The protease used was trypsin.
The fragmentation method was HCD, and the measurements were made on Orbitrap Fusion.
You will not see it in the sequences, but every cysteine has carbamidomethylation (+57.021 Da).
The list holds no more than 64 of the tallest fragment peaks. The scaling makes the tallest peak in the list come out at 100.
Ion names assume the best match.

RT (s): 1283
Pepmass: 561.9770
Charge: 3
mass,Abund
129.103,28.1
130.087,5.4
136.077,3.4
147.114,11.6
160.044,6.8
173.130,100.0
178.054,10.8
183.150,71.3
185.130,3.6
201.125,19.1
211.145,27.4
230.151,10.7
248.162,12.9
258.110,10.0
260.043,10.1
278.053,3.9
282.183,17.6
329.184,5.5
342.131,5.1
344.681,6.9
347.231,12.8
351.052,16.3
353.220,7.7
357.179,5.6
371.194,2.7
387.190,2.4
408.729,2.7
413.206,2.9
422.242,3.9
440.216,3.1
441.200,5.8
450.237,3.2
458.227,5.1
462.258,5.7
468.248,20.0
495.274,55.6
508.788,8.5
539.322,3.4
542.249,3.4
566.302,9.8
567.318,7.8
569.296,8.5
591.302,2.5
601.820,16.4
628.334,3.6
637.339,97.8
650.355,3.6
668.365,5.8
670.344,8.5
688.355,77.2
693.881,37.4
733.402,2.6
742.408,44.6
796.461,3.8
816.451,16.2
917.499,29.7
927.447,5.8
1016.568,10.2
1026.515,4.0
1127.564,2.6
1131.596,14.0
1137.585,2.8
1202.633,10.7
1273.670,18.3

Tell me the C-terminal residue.
Lysine (K).

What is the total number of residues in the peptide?
It has 16 residues.

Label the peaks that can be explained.
129.103 y1-H2O; 130.087 y1-NH3; 147.114 y1; 173.130 a2; 183.150 internal LP-CO; 185.130 internal IA; 201.125 b2; 211.145 internal LP; 230.151 y2-H2O; 248.162 y2; 258.110 internal AAD; 282.183 internal PIA; 342.131 internal PED; 344.681 y6^2; 347.231 y3; 353.220 internal PIAA; 357.179 internal AADV; 371.194 internal IAAD; 387.190 internal ADVT; 408.729 y7^2; 441.200 internal PEDV; 462.258 y4; 468.248 internal PIAAD; 495.274 y14^3; 508.788 y9^2; 542.249 internal PEDVT; 566.302 y10^2; 567.318 internal PIAADV; 591.302 y5; 601.820 y11^2; 628.334 y12-H2O^2; 637.339 y12^2; 650.355 b7-H2O; 668.365 b7; 670.344 y6-H2O; 688.355 y6; 693.881 y13^2; 733.402 y14-H2O^2; 742.408 y14^2; 816.451 y7; 917.499 y8; 1016.568 y9; 1131.596 y10; 1202.633 y11; 1273.670 y12

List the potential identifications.
SLPIAADVTKPEDVTK (0.99)